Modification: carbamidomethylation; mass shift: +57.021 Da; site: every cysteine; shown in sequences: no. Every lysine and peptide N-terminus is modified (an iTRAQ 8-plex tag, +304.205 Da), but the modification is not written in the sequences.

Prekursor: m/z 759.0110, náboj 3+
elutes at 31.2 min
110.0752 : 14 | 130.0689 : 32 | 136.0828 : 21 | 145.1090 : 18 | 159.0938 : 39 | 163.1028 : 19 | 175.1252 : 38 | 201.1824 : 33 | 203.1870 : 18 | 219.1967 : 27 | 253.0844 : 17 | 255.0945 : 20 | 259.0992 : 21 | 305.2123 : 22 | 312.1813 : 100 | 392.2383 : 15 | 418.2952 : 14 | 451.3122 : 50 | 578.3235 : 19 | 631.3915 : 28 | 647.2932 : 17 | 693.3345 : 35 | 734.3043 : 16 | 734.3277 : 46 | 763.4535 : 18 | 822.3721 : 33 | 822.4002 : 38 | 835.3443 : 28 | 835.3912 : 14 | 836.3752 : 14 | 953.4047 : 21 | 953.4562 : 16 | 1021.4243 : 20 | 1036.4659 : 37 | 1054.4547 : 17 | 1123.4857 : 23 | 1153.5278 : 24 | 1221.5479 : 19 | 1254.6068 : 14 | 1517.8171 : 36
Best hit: SWDEMTVTWTSGYDHR
ID confidence: 99%
Other contenders: nothing close
Chemical formula: C93[13C]7H143N26[15N]O32S
Theoretical neutral mass: 2274.0318 Da
Matched intensity: 39%
Bond coverage: 10 of 15
Source protein: Purple acid phosphatase (Ahy_A08g041228, A0A445C231)
Measured neutral mass: 2274.011 Da
Residues whose order the peaks leave open: D3-E4, W9-T10, G12-D14, H15-R16
Fragment ions: 312.1813: y2 | 647.2932: y5 | 734.3277: y6 | 1221.5479: y10 | 392.2383: b1 | 578.3235: b2 | 822.4002: b4 | 953.4562: b5 | 1153.5278: b7 | 1254.6068: b8 | 1036.4659: b6-18 | 159.0938: Imm-W | 305.2123: cleaved tag

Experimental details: Derived from Arachis hypogaea. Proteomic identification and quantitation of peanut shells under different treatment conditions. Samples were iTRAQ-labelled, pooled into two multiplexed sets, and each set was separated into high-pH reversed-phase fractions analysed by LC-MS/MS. Recorded for this sample: run type: fraction series; material: shell; extract: high-pH reversed-phase peptide fraction; itraq channels: mixed treatment conditions. Digestion: trypsin. For these measurements the instrument was TripleTOF 5600.